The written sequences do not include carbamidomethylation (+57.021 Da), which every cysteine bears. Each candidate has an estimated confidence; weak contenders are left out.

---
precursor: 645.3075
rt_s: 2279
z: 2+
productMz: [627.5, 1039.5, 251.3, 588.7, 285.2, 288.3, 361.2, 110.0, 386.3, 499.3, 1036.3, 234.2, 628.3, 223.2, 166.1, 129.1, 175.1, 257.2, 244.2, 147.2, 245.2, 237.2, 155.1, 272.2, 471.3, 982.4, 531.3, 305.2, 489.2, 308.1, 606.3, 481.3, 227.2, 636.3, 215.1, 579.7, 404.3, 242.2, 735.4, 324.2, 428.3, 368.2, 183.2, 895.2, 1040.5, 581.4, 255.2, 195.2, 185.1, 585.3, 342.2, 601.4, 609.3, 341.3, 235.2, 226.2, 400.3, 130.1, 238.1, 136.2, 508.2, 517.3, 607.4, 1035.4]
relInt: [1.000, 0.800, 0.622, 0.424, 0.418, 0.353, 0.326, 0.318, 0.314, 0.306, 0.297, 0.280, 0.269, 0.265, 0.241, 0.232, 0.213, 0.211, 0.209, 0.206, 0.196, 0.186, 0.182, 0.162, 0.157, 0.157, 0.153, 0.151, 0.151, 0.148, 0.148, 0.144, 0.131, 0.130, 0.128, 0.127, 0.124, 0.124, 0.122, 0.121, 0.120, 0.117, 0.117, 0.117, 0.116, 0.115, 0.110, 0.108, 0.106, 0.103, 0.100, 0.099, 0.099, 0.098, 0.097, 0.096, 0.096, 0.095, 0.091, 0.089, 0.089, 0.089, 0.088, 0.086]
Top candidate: LHGSCGYSGVPR
Probability correct: 99%
Alternative assignments: none found
Theoretical neutral mass: 1288.5983 Da | Mass error: +1.7 ppm | Explained intensity: 32% | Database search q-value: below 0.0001
Peak identities: {"y(1)": 175.1, "y(2)": 272.2, "y(4)": 428.3, "y(7)": 735.4, "y(7)++": 368.2, "y(8)": 895.2, "y(9)": 982.4, "y(10)": 1039.5, "y(11)++": 588.7, "b(2)": 251.3, "b(3)": 308.1, "y(2)-NH3": 255.2, "a(2)": 223.2, "p-H2O++": 636.3, "imm H": 110.0, "imm Y": 136.2, "y(10) M+1": 1040.5}

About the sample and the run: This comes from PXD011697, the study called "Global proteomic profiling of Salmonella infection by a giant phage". Species of origin: Salmonella phage SPN3US. Conditions of this sample: material: cells; medium: M9CA medium with glucose. The enzyme used for digestion was trypsin. For these measurements the instrument was Orbitrap Fusion Lumos. Expect fragment mass errors of up to 0.5 m/z.